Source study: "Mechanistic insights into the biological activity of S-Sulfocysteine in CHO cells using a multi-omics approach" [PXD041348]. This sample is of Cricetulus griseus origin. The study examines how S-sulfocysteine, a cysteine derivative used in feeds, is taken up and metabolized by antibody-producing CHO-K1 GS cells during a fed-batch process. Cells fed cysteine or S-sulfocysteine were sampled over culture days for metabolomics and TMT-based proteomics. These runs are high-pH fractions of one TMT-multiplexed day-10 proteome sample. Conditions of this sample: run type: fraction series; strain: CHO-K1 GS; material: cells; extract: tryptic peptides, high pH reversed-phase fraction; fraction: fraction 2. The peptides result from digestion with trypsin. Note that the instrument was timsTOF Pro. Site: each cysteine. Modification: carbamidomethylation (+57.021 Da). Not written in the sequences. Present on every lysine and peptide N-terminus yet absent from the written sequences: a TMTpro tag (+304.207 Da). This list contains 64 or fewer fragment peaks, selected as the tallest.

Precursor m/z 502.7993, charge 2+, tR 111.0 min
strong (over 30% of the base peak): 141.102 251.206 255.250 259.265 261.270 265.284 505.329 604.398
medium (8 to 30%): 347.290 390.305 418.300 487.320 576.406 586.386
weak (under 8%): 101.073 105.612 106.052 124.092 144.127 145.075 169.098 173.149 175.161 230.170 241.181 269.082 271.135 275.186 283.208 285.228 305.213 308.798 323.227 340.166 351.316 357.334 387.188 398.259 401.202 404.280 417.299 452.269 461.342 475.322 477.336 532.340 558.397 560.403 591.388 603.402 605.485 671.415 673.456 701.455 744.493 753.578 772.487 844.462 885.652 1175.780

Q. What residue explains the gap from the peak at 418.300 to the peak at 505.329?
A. Difference 87.029, in line with serine (S) (residue mass 87.032).

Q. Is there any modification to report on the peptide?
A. None to report.

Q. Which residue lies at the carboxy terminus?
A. It is aspartate (D).

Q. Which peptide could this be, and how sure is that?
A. LSVPAVD (confidence 0.95)

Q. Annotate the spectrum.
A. 401.202 y4; 418.300 b1; 505.329 b2; 604.398 b3; 701.455 b4; 772.487 b5; 487.320 b2-H2O; 586.386 b3-H2O; 390.305 a1; 477.336 a2; 576.406 a3; 673.456 a4; 744.493 a5; 305.213 intact tag

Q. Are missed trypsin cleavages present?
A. Missed sites: 0.

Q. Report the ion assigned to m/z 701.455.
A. The peak at m/z 701.455 belongs to b4, i.e. the first 4 residues (LSVP), charge 1+.

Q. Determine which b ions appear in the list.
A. b1, b2, b3, b4 and b5.